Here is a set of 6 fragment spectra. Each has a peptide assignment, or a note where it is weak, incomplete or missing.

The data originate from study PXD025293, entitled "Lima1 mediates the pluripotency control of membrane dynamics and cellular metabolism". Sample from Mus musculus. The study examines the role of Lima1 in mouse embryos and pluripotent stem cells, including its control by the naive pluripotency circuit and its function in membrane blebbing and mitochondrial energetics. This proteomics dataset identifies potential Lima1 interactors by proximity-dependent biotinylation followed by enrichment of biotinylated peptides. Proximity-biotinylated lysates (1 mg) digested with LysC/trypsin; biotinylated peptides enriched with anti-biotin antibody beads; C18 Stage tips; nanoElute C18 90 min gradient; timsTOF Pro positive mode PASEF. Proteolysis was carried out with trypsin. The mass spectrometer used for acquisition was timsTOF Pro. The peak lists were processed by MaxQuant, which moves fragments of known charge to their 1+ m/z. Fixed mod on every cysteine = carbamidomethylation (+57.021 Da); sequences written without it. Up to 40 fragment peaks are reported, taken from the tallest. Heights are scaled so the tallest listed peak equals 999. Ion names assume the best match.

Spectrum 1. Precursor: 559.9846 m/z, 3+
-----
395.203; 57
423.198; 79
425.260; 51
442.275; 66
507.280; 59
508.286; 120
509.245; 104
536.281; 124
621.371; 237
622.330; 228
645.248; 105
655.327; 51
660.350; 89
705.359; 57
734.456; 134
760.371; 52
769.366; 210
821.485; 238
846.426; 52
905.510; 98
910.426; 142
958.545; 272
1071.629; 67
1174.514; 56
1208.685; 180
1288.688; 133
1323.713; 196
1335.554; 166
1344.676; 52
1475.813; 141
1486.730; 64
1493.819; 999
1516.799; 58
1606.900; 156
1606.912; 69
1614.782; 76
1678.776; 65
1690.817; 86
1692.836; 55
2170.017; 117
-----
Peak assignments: 621.371 -> y5, 734.456 -> y6, 821.485 -> y7, 958.545 -> y8, 1071.629 -> y9, 1208.685 -> y10, 1323.713 -> y11, 1493.819 -> y13, 1606.912 -> y14, 1475.813 -> y13-H2O, 395.203 -> internal-HSLG, 423.198 -> internal-GLDH
Shortlist:
1. ALGLDHLHSLGIIYR (very high, 98%)
Chemical formula: C77H124N22O20 | Calculated mass: 1676.9362 Da | Peptide ends: one end was not made by the enzyme

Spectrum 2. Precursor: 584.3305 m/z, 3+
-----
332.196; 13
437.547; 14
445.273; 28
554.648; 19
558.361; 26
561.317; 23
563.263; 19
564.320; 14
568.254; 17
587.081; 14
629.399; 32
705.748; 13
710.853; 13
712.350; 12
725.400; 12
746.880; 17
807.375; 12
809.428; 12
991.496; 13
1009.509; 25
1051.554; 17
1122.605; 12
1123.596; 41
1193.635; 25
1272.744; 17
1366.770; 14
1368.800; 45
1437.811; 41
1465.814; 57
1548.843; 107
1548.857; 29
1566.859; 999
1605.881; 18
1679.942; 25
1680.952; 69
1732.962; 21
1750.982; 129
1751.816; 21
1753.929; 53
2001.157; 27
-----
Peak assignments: 332.196 -> y4, 445.273 -> y5, 558.361 -> y6, 629.399 -> y7, 1368.800 -> y13, 1437.811 -> y14, 1566.859 -> y15, 1679.942 -> y16, 1009.509 -> b9, 1122.605 -> b10, 1193.635 -> b11, 1548.857 -> y15-H2O, 991.496 -> b9-H2O, 1750.982 -> prec
Shortlist:
1. ALES(-18.01)PERPFLAILGGAK (moderate, 75%)
2. ALE(-18.01)SPERPFLAILGGAK (very low, 15%)
The site of the modification is ambiguous.

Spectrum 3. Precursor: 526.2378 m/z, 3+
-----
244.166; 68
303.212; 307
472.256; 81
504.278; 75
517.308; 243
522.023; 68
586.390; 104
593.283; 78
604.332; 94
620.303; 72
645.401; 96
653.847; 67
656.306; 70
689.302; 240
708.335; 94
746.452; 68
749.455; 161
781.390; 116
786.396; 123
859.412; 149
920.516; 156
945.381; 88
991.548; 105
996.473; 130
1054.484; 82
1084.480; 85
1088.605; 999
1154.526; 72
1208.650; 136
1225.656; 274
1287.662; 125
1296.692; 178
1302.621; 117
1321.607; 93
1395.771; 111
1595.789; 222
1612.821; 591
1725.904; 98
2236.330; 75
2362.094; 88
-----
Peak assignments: 504.278 -> y4, 708.335 -> y6, 1302.621 -> y11, 781.390 -> y7-CH4SO
Shortlist:
1. NCLT(-18.01)NFHGM(+15.99)DLTR (very low, 35%)

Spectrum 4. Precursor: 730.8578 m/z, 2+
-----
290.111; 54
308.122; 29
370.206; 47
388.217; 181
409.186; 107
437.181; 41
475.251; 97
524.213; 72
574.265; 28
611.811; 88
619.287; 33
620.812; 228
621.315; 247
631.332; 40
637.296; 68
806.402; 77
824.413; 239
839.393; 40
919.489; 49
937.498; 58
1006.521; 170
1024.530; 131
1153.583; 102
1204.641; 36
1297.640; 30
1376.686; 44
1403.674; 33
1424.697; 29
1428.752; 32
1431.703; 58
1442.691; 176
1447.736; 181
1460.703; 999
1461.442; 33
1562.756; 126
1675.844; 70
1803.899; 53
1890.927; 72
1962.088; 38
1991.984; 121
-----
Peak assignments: 388.217 -> y4, 475.251 -> y5, 824.413 -> y8, 937.498 -> y9, 1006.521 -> y10, 1153.583 -> y11, 620.812 -> y12++, 1403.674 -> y13, 308.122 -> b3, 524.213 -> b5, 637.296 -> b6, 839.393 -> b8, 370.206 -> y4-H2O, 806.402 -> y8-H2O, 919.489 -> y9-H2O, 611.811 -> y12-H2O++, 290.111 -> b3-H2O, 437.181 -> b4-H2O, 619.287 -> b6-H2O, 1460.703 -> prec, 621.315 -> y12++ isotope
Shortlist:
1. GYSFS(-18.01)LTTFSPSGK (high, 85%)
Chemical formula: C68H97N15O21 | Calculated mass: 1459.6983 Da

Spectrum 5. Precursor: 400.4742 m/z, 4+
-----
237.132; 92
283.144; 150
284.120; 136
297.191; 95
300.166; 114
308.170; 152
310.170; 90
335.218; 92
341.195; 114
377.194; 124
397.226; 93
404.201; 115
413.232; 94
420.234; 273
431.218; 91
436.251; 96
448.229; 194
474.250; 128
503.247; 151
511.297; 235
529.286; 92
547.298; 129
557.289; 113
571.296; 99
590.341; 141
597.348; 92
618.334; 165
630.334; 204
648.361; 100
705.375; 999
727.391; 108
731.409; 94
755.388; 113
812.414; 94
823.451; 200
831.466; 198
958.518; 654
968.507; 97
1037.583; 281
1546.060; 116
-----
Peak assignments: 341.195 -> y3, 511.297 -> y5, 648.361 -> y6, 705.375 -> y7, 958.518 -> y10, 727.391 -> y15-NH3++, 283.144 -> b3-H2O, 284.120 -> b3-NH3, 308.170 -> internal-IGH
Shortlist:
1. QATINIGT(-18.01)IGHVAHGK (very low, 35%)

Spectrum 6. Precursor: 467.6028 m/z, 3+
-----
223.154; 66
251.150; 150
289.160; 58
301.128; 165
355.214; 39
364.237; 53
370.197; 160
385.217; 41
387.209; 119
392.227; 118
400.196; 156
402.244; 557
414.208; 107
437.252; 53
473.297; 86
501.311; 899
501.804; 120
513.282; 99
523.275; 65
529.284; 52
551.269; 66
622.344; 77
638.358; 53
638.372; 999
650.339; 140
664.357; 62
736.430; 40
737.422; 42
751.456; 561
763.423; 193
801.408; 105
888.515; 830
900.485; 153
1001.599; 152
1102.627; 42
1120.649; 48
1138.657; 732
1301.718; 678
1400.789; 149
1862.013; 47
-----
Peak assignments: 289.160 -> y3, 402.244 -> y4, 501.311 -> y5, 638.372 -> y6, 751.456 -> y7, 888.515 -> y8, 1001.599 -> y9, 1138.657 -> y10, 1301.718 -> y11, 400.196 -> b3, 513.282 -> b4, 650.339 -> b5, 763.423 -> b6, 900.485 -> b7, 385.217 -> y4-NH3, 622.344 -> a5, 1400.789 -> prec, 223.154 -> internal-HL-CO, 251.150 -> internal-HL, 301.128 -> internal-YH, 551.269 -> internal-YHLH
Shortlist:
1. VYHLHIHVLGGR (low, 50%)
2. VYHIHLHVLGGR (low, 50%)
I/L variants: identical fragment masses.